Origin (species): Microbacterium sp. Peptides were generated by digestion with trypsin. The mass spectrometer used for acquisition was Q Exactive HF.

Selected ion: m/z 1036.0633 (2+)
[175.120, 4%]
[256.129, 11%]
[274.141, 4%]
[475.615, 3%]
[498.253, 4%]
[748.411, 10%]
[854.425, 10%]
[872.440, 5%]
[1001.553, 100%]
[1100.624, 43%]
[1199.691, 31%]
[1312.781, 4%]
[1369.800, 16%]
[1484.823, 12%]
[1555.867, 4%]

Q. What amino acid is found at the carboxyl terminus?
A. Arginine, symbol R.

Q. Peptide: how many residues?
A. It contains 21 residues.

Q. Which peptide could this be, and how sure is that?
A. TTALEADGLVVPGVGAFQAVR
Probability: 0.99
Close rivals: none close

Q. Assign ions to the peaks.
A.
m/z 175.120: y1
m/z 256.129: b3-H2O
m/z 274.141: b3
m/z 498.253: b5-H2O
m/z 748.411: y7
m/z 854.425: b9-H2O
m/z 872.440: b9
m/z 1001.553: y10
m/z 1100.624: y11
m/z 1199.691: y12
m/z 1312.781: y13
m/z 1369.800: y14
m/z 1484.823: y15
m/z 1555.867: y16

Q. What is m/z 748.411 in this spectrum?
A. Identity of m/z 748.411: y7 - the last 7 residues (GAFQAVR), charge 1+.

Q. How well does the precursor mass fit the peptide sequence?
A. Theoretical m/z 1036.0628; mass error +0.5 ppm.

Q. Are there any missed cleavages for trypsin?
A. Count: 0.

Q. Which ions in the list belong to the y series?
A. y1, y7, y10, y11, y12, y13, y14, y15 and y16.